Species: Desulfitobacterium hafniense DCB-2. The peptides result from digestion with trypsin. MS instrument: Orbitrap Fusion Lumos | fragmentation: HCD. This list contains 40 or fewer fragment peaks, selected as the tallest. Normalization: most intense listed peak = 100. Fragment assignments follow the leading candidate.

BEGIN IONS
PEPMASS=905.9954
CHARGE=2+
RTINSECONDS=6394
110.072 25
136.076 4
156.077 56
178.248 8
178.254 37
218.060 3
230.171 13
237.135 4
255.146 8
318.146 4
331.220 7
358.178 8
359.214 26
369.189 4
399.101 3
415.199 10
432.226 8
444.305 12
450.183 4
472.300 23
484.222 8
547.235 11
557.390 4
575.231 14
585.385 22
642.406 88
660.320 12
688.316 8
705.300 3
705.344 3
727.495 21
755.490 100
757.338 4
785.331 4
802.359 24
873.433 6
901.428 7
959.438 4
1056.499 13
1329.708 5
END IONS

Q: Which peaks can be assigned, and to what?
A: y_1 +H at 156.077, y_2 +V at 255.146, y_3 +N at 369.189, y_8 at 959.438, y_9 +P at 1056.499, b_1 +[TMT6plex]-E at 359.214, b_2 +I at 472.300, b_3 +L at 585.385, b_4 +G at 642.406, b_5 +L at 755.490, b_10 at 1329.708, y_2-H2O at 237.135, a_1 at 331.220, a_2 at 444.305, a_3 at 557.390, a_5 at 727.495, GC[Carbamidomethyl] internal at 218.060, PYG internal at 318.146, PPY internal at 358.178, PPYG internal at 415.199, PPYGC[Carbamidomethyl] internal at 575.231, PPYGC[Carbamidomethyl]I internal at 688.316, PYGC[Carbamidomethyl]IN internal at 705.300, H immonium at 110.072, Y immonium at 136.076, tag ion at 230.171

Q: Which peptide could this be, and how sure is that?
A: [TMT6plex]-EILGLPPYGC[Carbamidomethyl]INVH 0.99

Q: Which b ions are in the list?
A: b1, b2, b3, b4, b5 and b10.